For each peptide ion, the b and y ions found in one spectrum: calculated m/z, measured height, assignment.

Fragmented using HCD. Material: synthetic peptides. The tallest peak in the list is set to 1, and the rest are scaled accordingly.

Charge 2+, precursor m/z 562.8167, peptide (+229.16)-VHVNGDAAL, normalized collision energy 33
MZ = 426.2323, height = 1.00, ann = b6^2+
MZ = 461.7508, height = 0.83, ann = b7^2+
MZ = 497.2694, height = 0.21, ann = b8^2+
MZ = 466.2975, height = 0.12, ann = b2
MZ = 340.2081, height = 0.10, ann = b4^2+
MZ = 565.3660, height = 0.09, ann = b3
MZ = 368.7188, height = 0.07, ann = b5^2+
MZ = 851.4573, height = 0.06, ann = b6
MZ = 203.1390, height = 0.05, ann = y2
MZ = 922.4944, height = 0.05, ann = b7
MZ = 132.1019, height = 0.03, ann = y1
MZ = 679.4089, height = 0.03, ann = b4
MZ = 993.5315, height = 0.03, ann = b8
MZ = 329.2386, height = 0.02, ann = b1
MZ = 736.4304, height = 0.01, ann = b5

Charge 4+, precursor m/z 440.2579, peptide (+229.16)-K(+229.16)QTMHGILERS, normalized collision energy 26
MZ = 474.2910, height = 1.00, ann = b4^2+
MZ = 504.2776, height = 0.62, ann = y4
MZ = 381.2233, height = 0.59, ann = b6^3+
MZ = 362.2161, height = 0.35, ann = b5^3+
MZ = 408.7708, height = 0.34, ann = b3^2+
MZ = 674.3832, height = 0.34, ann = y6
MZ = 571.3312, height = 0.24, ann = b6^2+
MZ = 406.2247, height = 0.18, ann = y7^2+
MZ = 542.8205, height = 0.17, ann = b5^2+
MZ = 391.1936, height = 0.13, ann = y3
MZ = 418.9179, height = 0.13, ann = b7^3+
MZ = 617.3617, height = 0.12, ann = y5
MZ = 262.1510, height = 0.04, ann = y2
MZ = 358.2470, height = 0.04, ann = b2^2+
MZ = 456.6126, height = 0.03, ann = b8^3+
MZ = 811.4421, height = 0.03, ann = y7
MZ = 106.0499, height = 0.02, ann = y1
MZ = 252.6425, height = 0.02, ann = y4^2+
MZ = 294.2177, height = 0.02, ann = b1^2+
MZ = 499.6268, height = 0.02, ann = b9^3+
MZ = 627.8733, height = 0.02, ann = b7^2+

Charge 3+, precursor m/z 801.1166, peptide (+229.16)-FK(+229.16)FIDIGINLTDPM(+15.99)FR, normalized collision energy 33
MZ = 555.3416, height = 1.00, ann = b5^2+
MZ = 640.3943, height = 0.52, ann = b7^2+
MZ = 566.2755, height = 0.46, ann = y4
MZ = 753.9579, height = 0.33, ann = b9^2+
MZ = 918.5372, height = 0.28, ann = b12^2+
MZ = 696.9364, height = 0.19, ann = b8^2+
MZ = 611.8837, height = 0.14, ann = b6^2+
MZ = 441.2861, height = 0.13, ann = b3^2+
MZ = 497.8281, height = 0.11, ann = b4^2+
MZ = 810.4999, height = 0.08, ann = b10^2+
MZ = 1109.6759, height = 0.08, ann = b5
MZ = 175.1190, height = 0.07, ann = y1
MZ = 1279.7815, height = 0.06, ann = b7
MZ = 367.7519, height = 0.05, ann = b2^2+
MZ = 322.1874, height = 0.04, ann = y2
MZ = 782.3502, height = 0.04, ann = y6
MZ = 1009.4772, height = 0.04, ann = y8
MZ = 377.2386, height = 0.03, ann = b1
MZ = 861.0237, height = 0.03, ann = b11^2+
MZ = 881.5649, height = 0.03, ann = b3
MZ = 681.3025, height = 0.02, ann = y5
MZ = 734.4965, height = 0.02, ann = b2
MZ = 895.4342, height = 0.02, ann = y7
MZ = 994.6490, height = 0.02, ann = b4
MZ = 1179.5826, height = 0.02, ann = y10
MZ = 1222.7600, height = 0.02, ann = b6
MZ = 1292.6667, height = 0.02, ann = y11
MZ = 1392.8655, height = 0.02, ann = b8

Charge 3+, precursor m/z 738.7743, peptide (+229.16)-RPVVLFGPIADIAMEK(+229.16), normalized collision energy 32
MZ = 697.9215, height = 1.00, ann = b11^2+
MZ = 707.3959, height = 0.50, ann = y4
MZ = 754.4636, height = 0.36, ann = b12^2+
MZ = 789.9821, height = 0.30, ann = b13^2+
MZ = 376.2757, height = 0.29, ann = y1
MZ = 604.8895, height = 0.27, ann = b9^2+
MZ = 636.3588, height = 0.27, ann = y3
MZ = 505.3183, height = 0.21, ann = y2
MZ = 640.4080, height = 0.16, ann = b10^2+
MZ = 820.4800, height = 0.14, ann = y5
MZ = 935.5070, height = 0.11, ann = y6
MZ = 1006.5441, height = 0.11, ann = y7
MZ = 637.3548, height = 0.10, ann = y10^2+
MZ = 998.6348, height = 0.10, ann = b7
MZ = 499.8211, height = 0.07, ann = b7^2+
MZ = 548.3475, height = 0.07, ann = b8^2+
MZ = 1394.8357, height = 0.07, ann = b11
MZ = 471.3103, height = 0.06, ann = b6^2+
MZ = 855.5023, height = 0.06, ann = b14^2+
MZ = 941.6134, height = 0.06, ann = b6
MZ = 920.0236, height = 0.04, ann = b15^2+

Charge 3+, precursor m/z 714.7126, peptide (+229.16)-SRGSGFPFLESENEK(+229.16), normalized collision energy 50
MZ = 376.2757, height = 1.00, ann = y1
MZ = 459.7534, height = 0.90, ann = b7^2+
MZ = 821.4467, height = 0.64, ann = b6
MZ = 337.6928, height = 0.51, ann = b5^2+
MZ = 411.2270, height = 0.51, ann = b6^2+
MZ = 674.3783, height = 0.51, ann = b5
MZ = 619.3613, height = 0.29, ann = y3
MZ = 505.3183, height = 0.28, ann = y2
MZ = 317.2022, height = 0.21, ann = b1
MZ = 533.2876, height = 0.20, ann = b8^2+
MZ = 473.3033, height = 0.17, ann = b2
MZ = 617.3568, height = 0.12, ann = b4
MZ = 835.4359, height = 0.12, ann = y5
MZ = 1065.5679, height = 0.11, ann = b8
MZ = 237.1553, height = 0.09, ann = b2^2+
MZ = 748.4039, height = 0.08, ann = y4
MZ = 309.1821, height = 0.07, ann = b4^2+
MZ = 918.4995, height = 0.06, ann = b7
MZ = 265.6660, height = 0.04, ann = b3^2+
MZ = 530.3248, height = 0.04, ann = b3
MZ = 964.4785, height = 0.04, ann = y6
MZ = 589.8296, height = 0.03, ann = b9^2+

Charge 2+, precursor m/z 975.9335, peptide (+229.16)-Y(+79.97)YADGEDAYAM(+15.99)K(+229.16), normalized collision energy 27
MZ = 822.3273, height = 1.00, ann = b4
MZ = 943.4756, height = 0.51, ann = y6
MZ = 828.4487, height = 0.49, ann = y5
MZ = 1129.5397, height = 0.48, ann = y8
MZ = 1123.4182, height = 0.42, ann = b7
MZ = 376.2757, height = 0.28, ann = y1
MZ = 473.1999, height = 0.25, ann = b1
MZ = 594.3483, height = 0.17, ann = y3
MZ = 523.3112, height = 0.15, ann = y2
MZ = 1008.3913, height = 0.13, ann = b6
MZ = 707.3003, height = 0.12, ann = b3
MZ = 636.2632, height = 0.10, ann = b2
MZ = 757.4116, height = 0.09, ann = y4
MZ = 1357.5187, height = 0.09, ann = b9
MZ = 1428.5558, height = 0.07, ann = b10
MZ = 1194.4553, height = 0.06, ann = b8
MZ = 1315.6038, height = 0.05, ann = y10
MZ = 1478.6671, height = 0.05, ann = y11
MZ = 1244.5667, height = 0.04, ann = y9
MZ = 1575.5912, height = 0.04, ann = b11
MZ = 879.3487, height = 0.03, ann = b5
MZ = 1072.5182, height = 0.02, ann = y7

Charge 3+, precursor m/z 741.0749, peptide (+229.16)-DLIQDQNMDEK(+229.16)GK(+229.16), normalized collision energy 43
MZ = 345.1971, height = 1.00, ann = b1
MZ = 458.2812, height = 0.66, ann = b2
MZ = 571.3653, height = 0.33, ann = b3
MZ = 433.2972, height = 0.25, ann = y2
MZ = 814.4508, height = 0.23, ann = b5
MZ = 460.3025, height = 0.22, ann = y4^2+
MZ = 376.2757, height = 0.12, ann = y1
MZ = 699.4238, height = 0.10, ann = b4
MZ = 395.7812, height = 0.06, ann = y3^2+
MZ = 704.3870, height = 0.04, ann = y8^2+
MZ = 583.3362, height = 0.03, ann = y6^2+
MZ = 790.5551, height = 0.03, ann = y3
MZ = 919.5977, height = 0.03, ann = y4
MZ = 942.5094, height = 0.03, ann = b6
MZ = 1034.6246, height = 0.03, ann = y5
MZ = 517.8160, height = 0.02, ann = y5^2+
MZ = 1056.5522, height = 0.02, ann = b7
MZ = 1302.6198, height = 0.02, ann = b9
MZ = 640.3577, height = 0.01, ann = y7^2+
MZ = 761.9004, height = 0.01, ann = y9^2+
MZ = 825.9297, height = 0.01, ann = y10^2+
MZ = 1187.5928, height = 0.01, ann = b8

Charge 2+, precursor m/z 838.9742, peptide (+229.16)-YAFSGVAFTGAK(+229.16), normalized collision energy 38
MZ = 393.2336, height = 1.00, ann = b1
MZ = 464.2707, height = 0.97, ann = b2
MZ = 504.3343, height = 0.64, ann = y3
MZ = 376.2757, height = 0.60, ann = y1
MZ = 755.3926, height = 0.57, ann = b5
MZ = 823.4875, height = 0.57, ann = y6
MZ = 605.3820, height = 0.55, ann = y4
MZ = 611.3391, height = 0.52, ann = b3
MZ = 854.4610, height = 0.52, ann = b6
MZ = 925.4981, height = 0.47, ann = b7
MZ = 752.4504, height = 0.44, ann = y5
MZ = 698.3711, height = 0.34, ann = b4
MZ = 1066.6094, height = 0.30, ann = y9
MZ = 979.5774, height = 0.25, ann = y8
MZ = 447.3128, height = 0.23, ann = y2
MZ = 1072.5665, height = 0.20, ann = b8
MZ = 1284.7150, height = 0.19, ann = y11
MZ = 1213.6779, height = 0.18, ann = y10
MZ = 1173.6141, height = 0.09, ann = b9
MZ = 922.5559, height = 0.08, ann = y7
MZ = 1230.6356, height = 0.06, ann = b10
MZ = 1301.6727, height = 0.06, ann = b11